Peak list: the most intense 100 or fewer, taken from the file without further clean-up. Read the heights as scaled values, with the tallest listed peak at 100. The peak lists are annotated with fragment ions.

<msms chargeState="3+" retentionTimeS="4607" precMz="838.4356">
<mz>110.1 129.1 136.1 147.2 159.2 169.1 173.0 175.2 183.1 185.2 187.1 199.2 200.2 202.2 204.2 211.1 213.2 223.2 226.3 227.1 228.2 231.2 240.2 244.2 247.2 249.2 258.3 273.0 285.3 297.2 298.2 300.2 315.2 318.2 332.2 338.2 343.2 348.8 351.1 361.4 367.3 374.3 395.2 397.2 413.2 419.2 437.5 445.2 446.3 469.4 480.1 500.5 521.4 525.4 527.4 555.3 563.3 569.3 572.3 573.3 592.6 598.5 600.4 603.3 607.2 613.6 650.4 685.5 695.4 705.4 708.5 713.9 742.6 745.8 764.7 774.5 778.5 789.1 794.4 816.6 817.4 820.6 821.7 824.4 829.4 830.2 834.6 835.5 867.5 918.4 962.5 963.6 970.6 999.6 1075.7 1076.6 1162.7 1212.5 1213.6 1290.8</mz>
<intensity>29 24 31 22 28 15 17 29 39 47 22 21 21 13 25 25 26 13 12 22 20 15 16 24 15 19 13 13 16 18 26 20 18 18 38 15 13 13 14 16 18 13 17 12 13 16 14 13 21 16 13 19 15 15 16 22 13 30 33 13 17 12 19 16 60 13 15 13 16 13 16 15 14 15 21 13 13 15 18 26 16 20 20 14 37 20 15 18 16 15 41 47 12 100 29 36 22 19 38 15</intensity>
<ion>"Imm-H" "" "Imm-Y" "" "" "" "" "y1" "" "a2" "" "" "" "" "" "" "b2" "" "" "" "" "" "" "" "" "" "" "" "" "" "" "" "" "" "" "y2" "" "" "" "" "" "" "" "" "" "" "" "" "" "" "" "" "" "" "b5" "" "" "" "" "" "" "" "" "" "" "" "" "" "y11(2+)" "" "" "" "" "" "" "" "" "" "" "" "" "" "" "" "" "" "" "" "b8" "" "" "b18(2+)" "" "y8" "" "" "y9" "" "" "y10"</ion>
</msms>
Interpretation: LVEQGNPEAVSVQYPLSNLHYR
Match confidence: 0.90
Mods: none
Mass error: +5.5 ppm
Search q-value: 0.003
Measured neutral mass: 2512.285 Da

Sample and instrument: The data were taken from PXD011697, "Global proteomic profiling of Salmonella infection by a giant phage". The sample was taken from Salmonella phage SPN3US. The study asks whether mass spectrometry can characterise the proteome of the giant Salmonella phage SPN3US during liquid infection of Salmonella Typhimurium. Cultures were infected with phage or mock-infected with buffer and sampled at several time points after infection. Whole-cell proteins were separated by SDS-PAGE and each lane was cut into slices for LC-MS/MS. Experimental condition: material: cells; medium: M9CA medium with glucose. The proteins were cleaved with trypsin. Acquired on Orbitrap Fusion Lumos. Low-resolution MS/MS; allow 0.5 m/z on fragment masses.